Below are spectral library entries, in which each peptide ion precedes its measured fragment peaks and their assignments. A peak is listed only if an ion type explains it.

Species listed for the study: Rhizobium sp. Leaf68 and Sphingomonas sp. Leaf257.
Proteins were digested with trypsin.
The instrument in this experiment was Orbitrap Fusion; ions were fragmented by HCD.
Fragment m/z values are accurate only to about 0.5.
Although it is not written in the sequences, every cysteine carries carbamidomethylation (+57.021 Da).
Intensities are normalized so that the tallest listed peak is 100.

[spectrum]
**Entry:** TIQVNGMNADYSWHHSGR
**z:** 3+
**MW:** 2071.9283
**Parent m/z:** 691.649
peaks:
175.19,"12" = y1
187.09,"100" = a2
215.11,"47" = b2
232.28,"11" = y2
319.23,"13" = y3
343.20,"25" = b3
456.34,"46" = y4
515.50,"14" = y8++
556.25,"11" = b5
573.00,"35" = y9++
593.32,"31" = y5
608.49,"35" = y10++
614.63,"53" = b16+++ or y16-H2O+++
665.36,"25" = y11++
759.41,"17" = y13++
816.64,"52" = y14++
866.49,"33" = y7
912.62,"12" = b16-H2O++
ID confidence: firm, 99%

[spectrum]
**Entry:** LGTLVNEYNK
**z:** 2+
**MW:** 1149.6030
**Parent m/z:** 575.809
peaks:
129.13,"46" = y1-H2O
136.06,"17" = imm(Y)
147.08,"30" = y1
171.00,"37" = b2
254.15,"34" = b3-H2O
261.16,"23" = y2
272.17,"41" = b3
407.17,"14" = y3-NH3
424.23,"32" = y3
456.29,"16" = a5
490.80,"16" = y8++
535.22,"14" = y4-H2O
566.58,"46" = parent-H2O++
667.27,"69" = y5
668.28,"22" = y5 13C
766.39,"100" = y6
767.39,"22" = y6 13C
879.50,"34" = y7
1037.56,"25" = y9
1038.52,"14" = y9 13C
ID confidence: firm, 99%